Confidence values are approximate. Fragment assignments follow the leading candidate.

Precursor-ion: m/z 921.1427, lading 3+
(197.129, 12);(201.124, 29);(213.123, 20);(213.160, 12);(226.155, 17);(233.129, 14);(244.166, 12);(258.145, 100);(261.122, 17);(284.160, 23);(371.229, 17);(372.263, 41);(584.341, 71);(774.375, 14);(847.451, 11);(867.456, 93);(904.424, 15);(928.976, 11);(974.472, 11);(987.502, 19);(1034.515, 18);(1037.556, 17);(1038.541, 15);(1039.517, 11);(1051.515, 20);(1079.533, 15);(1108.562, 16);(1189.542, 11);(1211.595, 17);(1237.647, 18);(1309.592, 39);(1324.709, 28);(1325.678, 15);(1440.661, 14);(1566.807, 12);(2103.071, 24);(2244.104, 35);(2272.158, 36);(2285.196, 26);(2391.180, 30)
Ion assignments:
372.263,y3+
584.341,y5+
867.456,y8+
1037.556,y10+
1324.709,y13+
1566.807,y15+
2244.104,y22+
2391.180,y23+
258.145,b3+
371.229,b4+
284.160,y5-NH3++
201.124,int(SL)
213.160,int(VL)
226.155,int(PK)
Potential peptides:
1. SAVLFSDSVFAANQSSLGLPADPDPKK	90%
PTMs: none
Molecular formula: C123H193N31O41
Monoisotopic mass: 2760.3970 Da
From protein: Calpain-12 isoform X1 (capn12, A0A8M2BLA7)
Position in protein: 28-54
Order not fixed by the main ion series: S1-V3, S6-A12, N13-Q14, S15-L17, G18-L19, P20-D22, P23-D24, P25-K27

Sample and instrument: Species sampled: Danio rerio. Experimental condition: material: regenerating mandible tissue. The digest was prepared with trypsin. Recorded on Q Exactive HF. These are deconvoluted peaks, so an ion of higher charge, the precursor included, can appear at its 1+ m/z.